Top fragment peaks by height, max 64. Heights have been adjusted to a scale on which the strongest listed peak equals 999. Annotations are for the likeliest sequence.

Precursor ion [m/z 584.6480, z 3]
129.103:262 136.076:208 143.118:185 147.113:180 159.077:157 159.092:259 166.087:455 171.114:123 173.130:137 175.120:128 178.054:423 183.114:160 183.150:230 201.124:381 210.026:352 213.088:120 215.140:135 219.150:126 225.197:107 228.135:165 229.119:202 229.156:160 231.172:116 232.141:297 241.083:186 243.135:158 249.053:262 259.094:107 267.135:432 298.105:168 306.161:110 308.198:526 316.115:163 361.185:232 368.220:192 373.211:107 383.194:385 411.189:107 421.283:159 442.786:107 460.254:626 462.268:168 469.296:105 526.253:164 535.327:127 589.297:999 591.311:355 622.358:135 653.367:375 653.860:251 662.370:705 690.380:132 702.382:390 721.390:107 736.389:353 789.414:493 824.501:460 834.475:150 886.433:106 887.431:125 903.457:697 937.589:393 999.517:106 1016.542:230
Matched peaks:
175.120	y1+ +R
232.141	y2+ +G
361.185	y3+ +E
460.254	y4+ +V
589.297	y5+ +E
702.382	y6+ +L
789.414	y7+ +S
903.457	y8+ +N
1016.542	y9+ +L
662.370	y12++ +PPI
316.115	b3+ +DEA
526.253	b5+ +LP
736.389	b7+ +PI
886.433	y8-NH3+
999.517	y9-NH3+
653.367	y12-H2O++
653.860	y12-NH3++
298.105	b3-H2O+
411.189	b4-H2O+
173.130	SL-CO internal
183.114	SL-H2O internal
201.124	SL internal
215.140	LE-CO internal
228.135	LN internal
229.119	EV internal
243.135	LE internal
308.198	LPP internal
421.283	LPPI internal
535.327	PPILN internal
622.358	PPILNS internal
First choice: DEALPPILNSLEVEGR [99%]
PTMs: none
Molecular formula: C76H126N20O27
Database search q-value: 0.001
Specificity: one end was not made by the enzyme
Residues whose order the peaks leave open: D1-A3, P6-I7

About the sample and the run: Sample details: organism: Montipora capitata; material: skeletal matrix; treatment: non-bleached. Digest: trypsin. Which instrument and fragmentation? Q Exactive and HCD.